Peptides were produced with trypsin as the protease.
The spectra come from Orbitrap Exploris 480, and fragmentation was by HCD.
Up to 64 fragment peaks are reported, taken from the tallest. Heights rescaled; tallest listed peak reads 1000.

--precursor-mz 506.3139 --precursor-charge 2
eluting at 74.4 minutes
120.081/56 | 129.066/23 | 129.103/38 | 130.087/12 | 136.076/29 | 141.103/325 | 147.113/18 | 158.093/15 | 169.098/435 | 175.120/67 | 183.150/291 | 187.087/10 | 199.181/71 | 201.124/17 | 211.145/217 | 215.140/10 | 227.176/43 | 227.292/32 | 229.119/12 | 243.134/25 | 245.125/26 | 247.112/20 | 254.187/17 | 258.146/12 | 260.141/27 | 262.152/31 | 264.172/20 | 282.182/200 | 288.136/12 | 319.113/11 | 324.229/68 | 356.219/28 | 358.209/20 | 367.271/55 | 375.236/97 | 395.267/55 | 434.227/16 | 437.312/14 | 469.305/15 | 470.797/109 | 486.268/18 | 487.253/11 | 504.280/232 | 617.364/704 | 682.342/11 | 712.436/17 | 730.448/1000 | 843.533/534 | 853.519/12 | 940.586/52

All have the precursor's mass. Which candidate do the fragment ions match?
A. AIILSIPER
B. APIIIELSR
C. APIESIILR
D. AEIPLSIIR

Choice B (APIIIELSR). Match counts for b and y ions: 3 for A, 12 for B, 7 for C and 3 for D.

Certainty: 0.99
Peak annotations: 141.103 (a(2)), 158.093 (y(1)-NH3), 169.098 (b(2)), 175.120 (y(1)), 183.150 (int(PI-CO)), 199.181 (int(II-CO)), 201.124 (int(LS)), 211.145 (int(PI)), 215.140 (int(IE-CO)), 227.176 (int(II)), 243.134 (int(IE)), 245.125 (y(2)-NH3), 254.187 (a(3)), 262.152 (y(2)), 264.172 (b(3)-H2O), 282.182 (b(3)), 324.229 (int(PII)), 356.219 (int(IIE)), 358.209 (y(3)-NH3), 367.271 (a(4)), 375.236 (y(3)), 395.267 (b(4)), 437.312 (int(PIII)), 469.305 (int(IIIE)), 470.797 (y(8)^2), 486.268 (y(4)-H2O), 487.253 (y(4)-NH3), 504.280 (y(4)), 617.364 (y(5)), 712.436 (y(6)-H2O), 730.448 (y(6)), 843.533 (y(7)), 940.586 (y(8))